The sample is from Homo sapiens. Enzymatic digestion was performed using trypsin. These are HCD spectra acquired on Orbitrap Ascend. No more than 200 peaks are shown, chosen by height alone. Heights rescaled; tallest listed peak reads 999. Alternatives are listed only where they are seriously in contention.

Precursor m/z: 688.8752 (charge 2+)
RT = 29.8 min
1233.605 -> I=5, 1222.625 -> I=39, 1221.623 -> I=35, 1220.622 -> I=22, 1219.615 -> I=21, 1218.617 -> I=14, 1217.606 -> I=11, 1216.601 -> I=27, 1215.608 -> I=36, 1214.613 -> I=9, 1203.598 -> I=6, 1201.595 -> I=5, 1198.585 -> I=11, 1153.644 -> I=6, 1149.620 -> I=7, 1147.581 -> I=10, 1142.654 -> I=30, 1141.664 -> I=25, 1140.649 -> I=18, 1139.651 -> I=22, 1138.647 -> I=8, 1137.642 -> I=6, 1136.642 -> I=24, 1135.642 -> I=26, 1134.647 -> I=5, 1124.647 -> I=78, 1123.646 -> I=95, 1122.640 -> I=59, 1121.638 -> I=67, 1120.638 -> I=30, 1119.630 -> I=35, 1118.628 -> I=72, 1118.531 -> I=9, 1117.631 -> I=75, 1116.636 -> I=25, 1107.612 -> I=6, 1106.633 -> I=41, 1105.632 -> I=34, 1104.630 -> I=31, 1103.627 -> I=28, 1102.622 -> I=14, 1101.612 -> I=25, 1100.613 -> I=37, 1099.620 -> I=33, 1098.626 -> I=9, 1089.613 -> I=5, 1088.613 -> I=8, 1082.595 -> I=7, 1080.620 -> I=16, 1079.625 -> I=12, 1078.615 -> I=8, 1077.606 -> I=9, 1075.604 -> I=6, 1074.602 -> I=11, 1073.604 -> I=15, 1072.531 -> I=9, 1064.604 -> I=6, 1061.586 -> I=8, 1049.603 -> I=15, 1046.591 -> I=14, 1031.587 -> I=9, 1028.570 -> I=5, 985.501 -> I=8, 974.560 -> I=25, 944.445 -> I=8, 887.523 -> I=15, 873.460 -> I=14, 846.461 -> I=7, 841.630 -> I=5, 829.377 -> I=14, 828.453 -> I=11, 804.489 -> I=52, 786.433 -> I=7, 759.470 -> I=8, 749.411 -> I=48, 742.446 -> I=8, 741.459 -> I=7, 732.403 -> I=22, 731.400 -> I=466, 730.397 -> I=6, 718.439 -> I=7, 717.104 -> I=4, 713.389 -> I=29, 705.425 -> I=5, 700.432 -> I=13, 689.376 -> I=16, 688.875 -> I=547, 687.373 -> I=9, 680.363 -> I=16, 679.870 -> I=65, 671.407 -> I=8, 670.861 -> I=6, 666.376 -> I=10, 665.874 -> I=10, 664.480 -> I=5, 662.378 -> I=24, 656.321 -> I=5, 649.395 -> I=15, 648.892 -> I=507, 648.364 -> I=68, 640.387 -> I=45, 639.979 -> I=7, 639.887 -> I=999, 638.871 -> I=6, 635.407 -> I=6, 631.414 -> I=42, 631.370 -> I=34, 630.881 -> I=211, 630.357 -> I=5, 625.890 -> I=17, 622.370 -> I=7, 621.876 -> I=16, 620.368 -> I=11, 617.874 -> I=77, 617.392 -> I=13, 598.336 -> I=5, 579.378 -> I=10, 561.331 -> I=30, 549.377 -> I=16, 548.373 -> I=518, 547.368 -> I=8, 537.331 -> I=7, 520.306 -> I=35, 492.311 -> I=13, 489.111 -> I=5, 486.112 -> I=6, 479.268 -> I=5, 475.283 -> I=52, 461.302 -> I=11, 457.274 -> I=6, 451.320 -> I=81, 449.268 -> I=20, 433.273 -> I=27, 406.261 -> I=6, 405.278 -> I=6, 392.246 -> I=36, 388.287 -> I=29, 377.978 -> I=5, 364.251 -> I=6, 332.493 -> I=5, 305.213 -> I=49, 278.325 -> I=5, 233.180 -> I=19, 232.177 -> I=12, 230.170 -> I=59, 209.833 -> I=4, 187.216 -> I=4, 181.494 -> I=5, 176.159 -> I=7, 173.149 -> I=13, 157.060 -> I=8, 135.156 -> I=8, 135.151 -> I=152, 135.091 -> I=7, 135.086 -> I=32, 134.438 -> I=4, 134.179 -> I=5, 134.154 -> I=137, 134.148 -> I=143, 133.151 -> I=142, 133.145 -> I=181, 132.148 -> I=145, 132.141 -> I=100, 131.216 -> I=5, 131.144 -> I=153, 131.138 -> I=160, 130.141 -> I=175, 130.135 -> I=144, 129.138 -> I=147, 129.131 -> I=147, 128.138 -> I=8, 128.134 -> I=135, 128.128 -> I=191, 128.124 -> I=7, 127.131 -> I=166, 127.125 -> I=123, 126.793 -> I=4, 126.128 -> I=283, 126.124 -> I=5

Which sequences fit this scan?
1. (+304.21)-SGAQT(+79.97)PK(+304.21) | 99%

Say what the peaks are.
126.12: tag reporter, 126.13: tag reporter, 127.13: tag reporter, 127.13: tag reporter, 128.12: tag reporter, 128.13: tag reporter, 128.13: tag reporter, 128.14: tag reporter, 129.13: tag reporter, 129.14: tag reporter, 130.14: tag reporter, 130.14: tag reporter, 131.14: tag reporter, 131.14: tag reporter, 132.14: tag reporter, 132.15: tag reporter, 133.15: tag reporter, 133.15: tag reporter, 134.15: tag reporter, 134.15: tag reporter, 135.15: tag reporter, 135.16: tag reporter, 305.21: whole tag, 364.25: a1, 392.25: b1, 449.27: b2, 451.32: y1, 492.31: a3, 520.31: b3, 548.37: y2, 549.38: y2 isotope, 620.37: a4, 630.36: b4-H2O, 631.41: y3-H3PO4, 639.89: p-H3PO4++, 640.39: p-H3PO4++ isotope, 648.36: b4, 679.87: p-H2O++, 680.36: p-NH3++, 688.88: p++, 689.38: p++ isotope, 731.40: b5-H3PO4, 732.40: b5-H3PO4 isotope, 759.47: y4-H3PO4, 828.45: b6-H3PO4, 829.38: b5, 887.52: y6-H3PO4, 985.50: y6

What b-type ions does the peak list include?
b1, b2, b3, b4 and b5.